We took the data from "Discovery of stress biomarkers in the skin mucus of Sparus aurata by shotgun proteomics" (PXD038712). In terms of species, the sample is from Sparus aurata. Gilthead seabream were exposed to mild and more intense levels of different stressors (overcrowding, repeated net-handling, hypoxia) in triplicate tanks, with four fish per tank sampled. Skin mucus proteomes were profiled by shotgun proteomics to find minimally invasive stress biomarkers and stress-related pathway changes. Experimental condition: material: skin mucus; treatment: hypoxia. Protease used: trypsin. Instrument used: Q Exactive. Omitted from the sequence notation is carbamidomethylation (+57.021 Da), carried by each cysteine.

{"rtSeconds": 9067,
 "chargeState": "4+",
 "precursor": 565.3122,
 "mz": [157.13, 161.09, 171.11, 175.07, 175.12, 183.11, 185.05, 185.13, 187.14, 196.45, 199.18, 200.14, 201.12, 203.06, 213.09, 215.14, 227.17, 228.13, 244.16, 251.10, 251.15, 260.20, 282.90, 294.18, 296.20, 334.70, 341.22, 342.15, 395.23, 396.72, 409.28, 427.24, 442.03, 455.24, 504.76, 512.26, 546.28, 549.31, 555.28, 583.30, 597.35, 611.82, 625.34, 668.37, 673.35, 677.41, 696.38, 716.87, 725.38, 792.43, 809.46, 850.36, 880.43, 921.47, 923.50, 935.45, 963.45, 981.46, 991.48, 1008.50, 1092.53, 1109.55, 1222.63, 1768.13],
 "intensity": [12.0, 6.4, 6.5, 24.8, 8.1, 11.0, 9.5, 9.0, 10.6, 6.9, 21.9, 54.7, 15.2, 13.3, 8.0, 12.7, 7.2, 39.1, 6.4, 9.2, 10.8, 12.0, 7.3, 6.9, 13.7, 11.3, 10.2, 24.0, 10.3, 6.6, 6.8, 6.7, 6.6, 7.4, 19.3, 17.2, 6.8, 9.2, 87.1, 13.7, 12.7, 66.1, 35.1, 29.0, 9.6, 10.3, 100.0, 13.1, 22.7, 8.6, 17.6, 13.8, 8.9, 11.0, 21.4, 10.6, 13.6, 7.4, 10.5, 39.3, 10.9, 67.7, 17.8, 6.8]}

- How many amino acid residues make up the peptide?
  A total of 20 residues.

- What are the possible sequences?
  FGHLGLAINLITSEDRFNLK, very high

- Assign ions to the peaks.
  - internal-LA-CO, 157.13
- internal-LG, 171.11
- internal-LA, 185.13
- internal-IT-CO, 187.14
- internal-LI-CO, 199.18
- internal-IN-CO, 200.14
- internal-IT, 215.14
- internal-LI, 227.17
- internal-IN, 228.13
- internal-HL, 251.15
- y2, 260.20
- internal-INL, 341.22
- b3, 342.15
- y6^2, 396.72
- a4, 427.24
- b4, 455.24
- y8^2, 504.76
- b5, 512.26
- y9-H2O^2, 546.28
- y9^2, 555.28
- a6, 597.35
- y10^2, 611.82
- b6, 625.34
- y11^2, 668.37
- y5, 677.41
- b7, 696.38
- y12-NH3^2, 716.87
- y12^2, 725.38
- y6, 792.43
- b8, 809.46
- y7, 921.47
- b9, 923.50
- y8-NH3, 991.48
- y8, 1008.50
- y9-NH3, 1092.53
- y9, 1109.55
- y10, 1222.63

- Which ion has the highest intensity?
  It is b7 at m/z 696.38: the first 7 residues (FGHLGLA), charge 1+.

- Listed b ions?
  b3, b4, b5, b6, b7, b8 and b9.